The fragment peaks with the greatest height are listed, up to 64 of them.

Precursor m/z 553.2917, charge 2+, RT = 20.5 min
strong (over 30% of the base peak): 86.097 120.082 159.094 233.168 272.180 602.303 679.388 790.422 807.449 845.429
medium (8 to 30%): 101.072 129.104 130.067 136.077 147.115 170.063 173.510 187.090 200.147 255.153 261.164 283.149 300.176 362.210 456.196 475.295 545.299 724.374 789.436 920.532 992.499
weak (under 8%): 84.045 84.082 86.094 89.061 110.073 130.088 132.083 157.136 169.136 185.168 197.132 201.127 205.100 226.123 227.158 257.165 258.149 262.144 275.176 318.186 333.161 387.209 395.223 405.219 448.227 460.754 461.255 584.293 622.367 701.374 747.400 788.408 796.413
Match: LFGSVPGWDK - 99%
Calculated monoisotopic mass: 1104.5604 Da
Matched intensity: 48%
Protein: Diphosphomevalonate decarboxylase (MVD1, P32377)
Observed mass: 1104.569 Da
Assignments: imm(K-NH3) = 84.082; imm(L/I) = 86.097; imm(F) = 120.082; y1-H2O = 129.104; y1-NH3 = 130.088; y1 = 147.115; imm(W) = 159.094; int VP-CO = 169.136; int VP = 197.132; int FG = 205.100; a2 = 233.168; b2 = 261.164; y2 = 262.144; b3-H2O = 300.176; b3 = 318.186; b4-H2O = 387.209; b4 = 405.219; y3 = 448.227; int PGWD = 456.196; y5-H2O = 584.293; y5 = 602.303; y6 = 701.374; y7 = 788.408; y8 = 845.429; y9 = 992.499

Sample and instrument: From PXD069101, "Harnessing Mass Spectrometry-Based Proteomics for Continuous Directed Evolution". The sample is from Saccharomyces cerevisiae. Protein cleavage by trypsin. The data were collected using HCD fragmentation.